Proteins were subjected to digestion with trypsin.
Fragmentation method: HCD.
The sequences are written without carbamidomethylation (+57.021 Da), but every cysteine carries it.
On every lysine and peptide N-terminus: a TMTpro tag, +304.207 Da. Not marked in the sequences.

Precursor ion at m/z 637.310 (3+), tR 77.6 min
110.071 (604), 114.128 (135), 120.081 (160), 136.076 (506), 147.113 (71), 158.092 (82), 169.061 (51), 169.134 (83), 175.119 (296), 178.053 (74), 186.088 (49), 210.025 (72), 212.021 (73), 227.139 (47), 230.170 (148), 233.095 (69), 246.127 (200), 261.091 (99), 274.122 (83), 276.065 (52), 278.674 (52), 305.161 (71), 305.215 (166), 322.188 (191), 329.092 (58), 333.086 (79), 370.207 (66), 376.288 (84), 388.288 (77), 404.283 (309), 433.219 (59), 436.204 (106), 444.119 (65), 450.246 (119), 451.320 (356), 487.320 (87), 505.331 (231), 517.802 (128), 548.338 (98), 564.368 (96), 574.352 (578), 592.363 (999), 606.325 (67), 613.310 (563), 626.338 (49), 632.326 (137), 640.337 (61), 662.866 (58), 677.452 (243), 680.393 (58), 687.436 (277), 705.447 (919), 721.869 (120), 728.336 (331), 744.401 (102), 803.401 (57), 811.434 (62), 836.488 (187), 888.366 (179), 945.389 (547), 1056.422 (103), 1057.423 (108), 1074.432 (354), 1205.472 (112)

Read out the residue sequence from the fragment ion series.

The precursor, m/z 637.310 with charge state 3+, has neutral mass 1908.908 Da.

The y ladder begins at 19.018 (water plus a proton) and is read from the C-terminus:
y1 175.119: +156.101 = R
y2 322.188: +147.069 = F
y3 450.246: +128.058 = Q
y4 613.310: +163.064 = Y
y5 728.336: +115.026 = D
y6 888.366: +160.030 = C(+57.02)
y7 945.389: +57.023 = G
y8 1074.432: +129.043 = E
y9 1205.472: +131.040 = M
From the final y ion to the full peptide (MH+): 704.44 = residues left unassigned

Reading from the N-terminal end, the b series starts at a proton (1.007):
b1 404.283: +403.276 = V with the terminal +304.21
b2 505.331: +101.048 = T
b3 592.363: +87.032 = S
b4 705.447: +113.084 = L/I
b5 836.488: +131.041 = M

Result: VTSLMEGCDYQFR, 1908.903 Da (calculated). Caveat: nothing in these steps tells L from I.

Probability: 99%
Matched peaks: 592.363 b3, 705.447 b4, 574.352 b3-H2O, 613.310 y4, 945.389 y7, 136.076 imm Y, 1074.432 y8, 728.336 y5, 404.283 b1, 175.119 y1, 687.436 b4-H2O, 677.452 a4, 505.331 b2, 322.188 y2, 836.488 b5, 888.366 y6, 305.215 tag ion, 120.081 imm F, 450.246 y3, 1205.472 y9, 1057.423 y8-H2O isotope, 1056.422 y8-H2O, 261.091 ME internal, 564.368 a3, 487.320 b2-H2O, 376.288 a1, 158.092 y1-NH3, 333.086 GCD internal, 305.161 y2-NH3, 233.095 ME-CO internal, 433.219 y3-NH3, 276.065 CD internal